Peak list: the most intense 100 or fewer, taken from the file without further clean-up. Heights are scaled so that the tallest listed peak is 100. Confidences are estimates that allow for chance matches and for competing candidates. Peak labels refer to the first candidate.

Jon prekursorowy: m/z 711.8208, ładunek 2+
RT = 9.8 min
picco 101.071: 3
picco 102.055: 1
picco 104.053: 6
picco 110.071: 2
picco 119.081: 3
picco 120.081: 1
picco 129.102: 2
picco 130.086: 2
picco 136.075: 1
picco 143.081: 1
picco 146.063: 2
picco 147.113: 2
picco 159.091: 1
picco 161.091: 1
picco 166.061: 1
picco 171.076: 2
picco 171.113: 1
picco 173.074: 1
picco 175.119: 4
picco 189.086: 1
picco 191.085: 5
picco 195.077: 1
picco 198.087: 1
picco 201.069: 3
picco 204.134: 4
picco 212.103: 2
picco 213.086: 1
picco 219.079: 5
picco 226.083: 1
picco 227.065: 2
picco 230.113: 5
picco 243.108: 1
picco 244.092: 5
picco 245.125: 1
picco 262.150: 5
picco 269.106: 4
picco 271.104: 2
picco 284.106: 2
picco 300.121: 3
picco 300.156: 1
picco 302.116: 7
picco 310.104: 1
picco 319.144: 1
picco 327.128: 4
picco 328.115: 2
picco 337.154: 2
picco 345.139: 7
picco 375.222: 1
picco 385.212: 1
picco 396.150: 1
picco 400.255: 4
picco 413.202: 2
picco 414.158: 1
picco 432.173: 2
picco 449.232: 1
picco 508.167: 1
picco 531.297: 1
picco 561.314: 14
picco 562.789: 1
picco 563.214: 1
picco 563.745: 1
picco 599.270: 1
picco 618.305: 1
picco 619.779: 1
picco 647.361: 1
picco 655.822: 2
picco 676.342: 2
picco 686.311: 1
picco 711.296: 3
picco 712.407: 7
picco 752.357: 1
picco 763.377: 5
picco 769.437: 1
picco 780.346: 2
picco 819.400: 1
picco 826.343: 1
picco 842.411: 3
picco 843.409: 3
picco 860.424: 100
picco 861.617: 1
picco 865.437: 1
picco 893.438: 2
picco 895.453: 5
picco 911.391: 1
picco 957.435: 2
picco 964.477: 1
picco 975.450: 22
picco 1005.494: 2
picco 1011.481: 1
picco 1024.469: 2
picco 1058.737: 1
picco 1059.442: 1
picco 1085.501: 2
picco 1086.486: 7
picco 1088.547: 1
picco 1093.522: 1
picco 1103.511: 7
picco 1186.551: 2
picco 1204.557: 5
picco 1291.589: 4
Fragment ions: y(1) +R = 175.119, y(2) +S = 262.150, y(4) +LW = 561.314, y(5) +D = 676.342, y(6) +S = 763.377, y(7) +P = 860.424, y(8) +D = 975.450, y(9) +Q = 1103.511, y(10) +T = 1204.557, y(11) +S = 1291.589, b(2) +MS = 219.079, b(5) +TQD = 563.214, y(2)-17 = 245.125, y(7)-18 = 842.411, y(8)-18 = 957.435, y(9)-18 = 1085.501, y(9)-17 = 1086.486, y(10)-18 = 1186.551, b(2)-18 = 201.069, b(3)-18 = 302.116, a(2) = 191.085, int. ST-28 = 161.091, int. ST-18 = 171.076, int. ST = 189.086, int. TQ-18 = 212.103, int. DP = 213.086, int. TQ = 230.113, int. QD = 244.092, int. DPS = 300.121, int. TQD-18 = 327.128, int. TQD = 345.139, int. PSDL = 413.202, int. STQD = 432.173, int. PSDLWS = 686.311, imm(Q) = 101.071, imm(M) = 104.053, imm(W) = 159.091, y(7)-18 isotope = 843.409
Possible sequences:
1. MSTQDPSDLWSR (prob. 0.99)
Error: +1.8 ppm
Backbone bonds with an ion: 10 of 11
Precursor neutral mass: 1421.627 Da
Residues the ladder does not order: L9-W10

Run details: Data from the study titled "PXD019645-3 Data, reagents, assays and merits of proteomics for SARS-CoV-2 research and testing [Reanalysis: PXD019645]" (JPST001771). Conditions of this sample: material: cells. The peptides come from proteins digested with trypsin. The experiment used Orbitrap Fusion Lumos as its mass spectrometer.